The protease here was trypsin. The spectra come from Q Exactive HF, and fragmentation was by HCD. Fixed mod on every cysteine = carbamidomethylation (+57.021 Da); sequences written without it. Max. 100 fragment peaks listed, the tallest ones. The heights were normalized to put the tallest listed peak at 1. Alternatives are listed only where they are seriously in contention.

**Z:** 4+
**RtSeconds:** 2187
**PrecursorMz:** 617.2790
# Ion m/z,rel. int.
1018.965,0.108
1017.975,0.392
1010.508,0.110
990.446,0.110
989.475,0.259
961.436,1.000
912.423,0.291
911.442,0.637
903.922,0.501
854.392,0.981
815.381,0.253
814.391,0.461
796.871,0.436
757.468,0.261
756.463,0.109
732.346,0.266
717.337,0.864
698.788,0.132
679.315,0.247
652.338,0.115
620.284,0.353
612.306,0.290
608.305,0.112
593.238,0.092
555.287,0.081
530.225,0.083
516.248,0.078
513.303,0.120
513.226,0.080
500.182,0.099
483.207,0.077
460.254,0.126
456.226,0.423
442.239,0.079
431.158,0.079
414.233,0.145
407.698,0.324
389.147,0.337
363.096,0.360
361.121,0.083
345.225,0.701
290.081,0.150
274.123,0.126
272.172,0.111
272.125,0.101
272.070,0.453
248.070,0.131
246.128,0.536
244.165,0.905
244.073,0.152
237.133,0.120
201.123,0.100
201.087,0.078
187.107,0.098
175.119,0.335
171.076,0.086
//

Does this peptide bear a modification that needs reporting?
No modification to report.

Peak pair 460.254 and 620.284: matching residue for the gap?
Measured gap 160.030 versus residue mass 160.031: a match to cysteine (C) with carbamidomethylation.

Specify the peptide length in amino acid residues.
Residues: 21.

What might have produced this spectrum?
AAECLDVDECHRVPPPCDLGR
Certainty: confident
Also possible: n/a

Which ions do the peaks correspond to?
y1+ (175.119); y3+ (345.225); y4+ (460.254); y5+ (620.284); y6+ (717.337); y7+ (814.391); y7++ (407.698); y8+ (911.442); y8++ (456.226); y9+ (1010.508); y11++ (652.338); y12++ (732.346); y13++ (796.871); y14++ (854.392); y15++ (903.922); y16++ (961.436); y17++ (1017.975); b3+ (272.125); y4-H2O+ (442.239); int AE (201.087); int CL-CO (246.128); int EC-H2O (272.070); int CL (274.123); int EC (290.081); int AEC (361.121); int CLD (389.147)

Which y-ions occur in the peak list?
y1, y3, y4, y5, y6, y7, y8, y9, y11, y12, y13, y14, y15, y16 and y17.